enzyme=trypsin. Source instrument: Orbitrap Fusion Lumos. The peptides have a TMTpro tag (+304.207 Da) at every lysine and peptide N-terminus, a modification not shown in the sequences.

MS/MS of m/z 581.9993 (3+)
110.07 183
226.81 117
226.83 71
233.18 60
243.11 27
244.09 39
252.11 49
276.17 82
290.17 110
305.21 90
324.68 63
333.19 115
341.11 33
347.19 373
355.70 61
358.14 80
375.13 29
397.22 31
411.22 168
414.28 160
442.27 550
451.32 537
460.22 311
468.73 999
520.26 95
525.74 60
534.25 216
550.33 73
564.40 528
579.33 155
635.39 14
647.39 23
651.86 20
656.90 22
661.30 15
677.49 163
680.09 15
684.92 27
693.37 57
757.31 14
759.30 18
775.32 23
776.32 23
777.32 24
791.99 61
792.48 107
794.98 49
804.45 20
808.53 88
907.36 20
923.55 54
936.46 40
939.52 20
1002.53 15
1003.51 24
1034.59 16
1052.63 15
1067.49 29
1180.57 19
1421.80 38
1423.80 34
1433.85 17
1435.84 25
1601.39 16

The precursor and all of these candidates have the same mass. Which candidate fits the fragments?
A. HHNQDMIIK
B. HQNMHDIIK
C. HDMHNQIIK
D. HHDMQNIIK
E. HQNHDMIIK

Option A, HHNQDMIIK. b and y ions matched: 16 for A, 8 for B, 8 for C, 10 for D and 13 for E.

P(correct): 99%
Peak annotations:
110.07  Imm-H
243.11  internal NQ
244.09  internal QD
252.11  internal HN
290.17  b2++
305.21  intact tag
347.19  b3++
358.14  internal NQD
375.13  internal QDM
411.22  b4++
414.28  a1+
442.27  b1+
451.32  y1+
460.22  b5-NH3++
468.73  b5++
525.74  b6-NH3++
534.25  b6++
564.40  y2+
579.33  b2+
651.86  y8++
677.49  y3+
693.37  b3+
808.53  y4+
923.55  y5+
936.46  b5+
1034.59  y6-NH3+
1067.49  b6+